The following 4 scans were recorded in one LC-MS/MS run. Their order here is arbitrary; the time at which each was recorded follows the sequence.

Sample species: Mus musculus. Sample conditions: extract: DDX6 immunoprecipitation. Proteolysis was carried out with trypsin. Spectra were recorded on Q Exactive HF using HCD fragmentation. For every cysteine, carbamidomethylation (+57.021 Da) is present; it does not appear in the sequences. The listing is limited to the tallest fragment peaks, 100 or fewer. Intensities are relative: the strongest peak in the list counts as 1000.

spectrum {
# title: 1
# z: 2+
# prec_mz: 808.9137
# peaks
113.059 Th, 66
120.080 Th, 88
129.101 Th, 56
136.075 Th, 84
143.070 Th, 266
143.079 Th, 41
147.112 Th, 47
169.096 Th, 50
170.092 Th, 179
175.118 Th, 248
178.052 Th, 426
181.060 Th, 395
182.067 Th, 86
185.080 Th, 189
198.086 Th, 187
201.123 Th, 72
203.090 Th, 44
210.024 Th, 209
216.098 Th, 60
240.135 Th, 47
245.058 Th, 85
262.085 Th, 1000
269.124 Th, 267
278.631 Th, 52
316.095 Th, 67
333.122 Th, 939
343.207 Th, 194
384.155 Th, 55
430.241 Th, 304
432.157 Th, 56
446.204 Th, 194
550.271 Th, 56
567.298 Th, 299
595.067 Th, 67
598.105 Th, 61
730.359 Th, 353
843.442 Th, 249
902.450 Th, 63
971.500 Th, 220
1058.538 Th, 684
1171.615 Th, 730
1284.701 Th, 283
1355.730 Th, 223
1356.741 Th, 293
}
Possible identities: {"NM(+15.99)ALLSQLYHSPAR": "99%"}
Interpreted peaks:
| m/z | ion |
|---|---|
| 136.075 | immonium Y |
| 169.096 | int(PA) |
| 175.118 | y1 |
| 198.086 | b2-CH4SO |
| 201.123 | int(LS) |
| 216.098 | int(SQ) |
| 245.058 | b2-NH3 |
| 262.085 | b2 |
| 269.124 | b3-CH4SO |
| 316.095 | b3-NH3 |
| 333.122 | b3 |
| 343.207 | y3 |
| 430.241 | y4 |
| 446.204 | b4 |
| 550.271 | y5-NH3 |
| 567.298 | y5 |
| 730.359 | y6 |
| 843.442 | y7 |
| 971.500 | y8 |
| 1058.538 | y9 |
| 1171.615 | y10 |
| 1284.701 | y11 |
| 1355.730 | y12 |
| 1356.741 | y12+i |
RT (min): 42.0

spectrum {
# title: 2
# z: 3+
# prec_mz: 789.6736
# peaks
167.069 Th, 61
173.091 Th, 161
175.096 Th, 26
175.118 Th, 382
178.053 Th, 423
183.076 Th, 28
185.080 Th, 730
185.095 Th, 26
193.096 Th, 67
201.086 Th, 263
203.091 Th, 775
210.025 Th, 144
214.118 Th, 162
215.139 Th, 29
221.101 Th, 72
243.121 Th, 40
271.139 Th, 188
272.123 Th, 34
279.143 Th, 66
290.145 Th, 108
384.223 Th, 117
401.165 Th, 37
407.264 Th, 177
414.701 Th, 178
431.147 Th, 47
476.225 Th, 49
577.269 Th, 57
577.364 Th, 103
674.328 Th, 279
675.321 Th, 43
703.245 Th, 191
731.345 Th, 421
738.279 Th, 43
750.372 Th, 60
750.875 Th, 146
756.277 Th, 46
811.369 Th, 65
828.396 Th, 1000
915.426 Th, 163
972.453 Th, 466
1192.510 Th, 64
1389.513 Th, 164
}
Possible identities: {"AEAENNSGVESSGYGSPGPTWDR": "99%"}
Interpreted peaks:
| m/z | ion |
|---|---|
| 173.091 | a2 |
| 175.118 | y1 |
| 183.076 | b2-H2O |
| 201.086 | b2 |
| 272.123 | b3 |
| 290.145 | y2 |
| 401.165 | b4 |
| 414.701 | y7^2 |
| 476.225 | y3 |
| 577.269 | y4 |
| 674.328 | y5 |
| 731.345 | y6 |
| 756.277 | b8-NH3 |
| 811.369 | y7-NH3 |
| 828.396 | y7 |
| 915.426 | y8 |
| 972.453 | y9 |
RT (min): 39.4

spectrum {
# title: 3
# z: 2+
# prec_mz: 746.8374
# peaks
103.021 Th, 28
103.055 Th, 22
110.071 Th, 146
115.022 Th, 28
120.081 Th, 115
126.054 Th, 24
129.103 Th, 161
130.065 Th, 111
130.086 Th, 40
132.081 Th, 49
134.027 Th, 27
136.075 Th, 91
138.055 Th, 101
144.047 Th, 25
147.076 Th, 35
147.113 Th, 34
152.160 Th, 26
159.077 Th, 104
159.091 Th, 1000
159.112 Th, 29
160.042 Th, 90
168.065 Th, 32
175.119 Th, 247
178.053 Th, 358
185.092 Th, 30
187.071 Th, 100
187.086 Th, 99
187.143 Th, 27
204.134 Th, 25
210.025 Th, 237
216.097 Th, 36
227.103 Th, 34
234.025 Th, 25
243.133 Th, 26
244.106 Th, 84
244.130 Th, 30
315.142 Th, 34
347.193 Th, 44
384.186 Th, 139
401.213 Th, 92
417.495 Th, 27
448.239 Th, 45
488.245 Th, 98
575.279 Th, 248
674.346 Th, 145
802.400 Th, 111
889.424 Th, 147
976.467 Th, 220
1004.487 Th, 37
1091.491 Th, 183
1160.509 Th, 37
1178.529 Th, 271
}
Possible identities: {"AGWSDSSQVSSPER": "99%"}
Interpreted peaks:
| m/z | ion |
|---|---|
| 159.091 | immonium W |
| 175.119 | y1 |
| 185.092 | int(SP) |
| 216.097 | int(SQ) |
| 227.103 | int(PE) |
| 244.106 | int(GW) |
| 315.142 | b3 |
| 384.186 | y3-NH3 |
| 401.213 | y3 |
| 488.245 | y4 |
| 575.279 | y5 |
| 674.346 | y6 |
| 802.400 | y7 |
| 889.424 | y8 |
| 976.467 | y9 |
| 1091.491 | y10 |
| 1160.509 | y11-H2O |
| 1178.529 | y11 |
RT (min): 17.8

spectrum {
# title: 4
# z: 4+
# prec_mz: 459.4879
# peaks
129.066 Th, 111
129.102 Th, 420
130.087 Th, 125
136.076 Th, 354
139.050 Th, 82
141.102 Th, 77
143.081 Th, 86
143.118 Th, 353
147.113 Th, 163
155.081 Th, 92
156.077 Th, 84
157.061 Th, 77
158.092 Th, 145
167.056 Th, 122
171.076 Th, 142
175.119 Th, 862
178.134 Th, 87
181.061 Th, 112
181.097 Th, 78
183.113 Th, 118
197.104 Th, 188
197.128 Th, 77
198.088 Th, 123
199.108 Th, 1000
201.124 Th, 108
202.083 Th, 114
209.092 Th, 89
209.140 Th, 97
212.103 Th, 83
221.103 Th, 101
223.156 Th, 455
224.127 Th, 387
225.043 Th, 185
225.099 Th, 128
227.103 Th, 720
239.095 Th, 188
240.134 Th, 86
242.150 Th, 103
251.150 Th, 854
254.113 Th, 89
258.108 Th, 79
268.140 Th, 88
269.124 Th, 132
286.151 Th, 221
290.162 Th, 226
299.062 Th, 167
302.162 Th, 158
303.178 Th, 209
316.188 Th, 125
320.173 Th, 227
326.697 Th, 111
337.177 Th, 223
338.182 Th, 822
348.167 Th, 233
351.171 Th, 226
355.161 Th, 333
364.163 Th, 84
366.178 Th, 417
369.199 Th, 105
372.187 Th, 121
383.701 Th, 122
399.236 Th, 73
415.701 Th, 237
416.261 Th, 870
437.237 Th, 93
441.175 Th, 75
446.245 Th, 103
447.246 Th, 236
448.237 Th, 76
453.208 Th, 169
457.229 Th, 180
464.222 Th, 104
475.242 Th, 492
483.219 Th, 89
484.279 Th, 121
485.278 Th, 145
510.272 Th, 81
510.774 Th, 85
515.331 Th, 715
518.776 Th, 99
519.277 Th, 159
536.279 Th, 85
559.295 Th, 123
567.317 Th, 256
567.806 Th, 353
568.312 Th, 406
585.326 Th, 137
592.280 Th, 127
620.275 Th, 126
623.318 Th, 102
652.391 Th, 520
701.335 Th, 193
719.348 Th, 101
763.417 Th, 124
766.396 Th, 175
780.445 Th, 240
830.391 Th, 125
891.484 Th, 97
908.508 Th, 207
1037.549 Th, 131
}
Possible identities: {"HLSHPEPEQQHVIQR": "99%"}
Interpreted peaks:
| m/z | ion |
|---|---|
| 158.092 | y1-NH3 |
| 175.119 | y1 |
| 183.113 | int(LS-H2O) |
| 197.104 | int(SH-CO) |
| 199.108 | int(PE-CO) |
| 201.124 | int(LS) |
| 209.092 | int(PE-H2O) |
| 223.156 | a2 |
| 225.099 | int(SH) |
| 227.103 | int(PE) |
| 242.150 | int(IQ) |
| 251.150 | b2 |
| 258.108 | int(EQ) |
| 286.151 | y2-NH3 |
| 303.178 | y2 |
| 320.173 | b3-H2O |
| 326.697 | y5^2 |
| 338.182 | b3 |
| 351.171 | b6^2 |
| 355.161 | int(PEQ) |
| 364.163 | int(HPE) |
| 399.236 | y3-NH3 |
| 416.261 | y3 |
| 446.245 | y7-NH3^2 |
| 447.246 | a4 |
| 457.229 | b4-H2O |
| 464.222 | b8^2 |
| 475.242 | b4 |
| 483.219 | int(PEQQ) |
| 510.272 | y8-H2O^2 |
| 510.774 | y8-H2O^2+i |
| 515.331 | y4 |
| 519.277 | y8^2 |
| 559.295 | y9-NH3^2 |
| 567.806 | y9^2 |
| 568.312 | y9^2+i |
| 592.280 | b10^2 |
| 620.275 | int(PEQQH) |
| 623.318 | y10-H2O^2 |
| 652.391 | y5 |
| 701.335 | b6 |
| 719.348 | int(PEQQHV) |
| 763.417 | y6-NH3 |
| 780.445 | y6 |
| 891.484 | y7-NH3 |
| 908.508 | y7 |
| 1037.549 | y8 |
RT (min): 7.5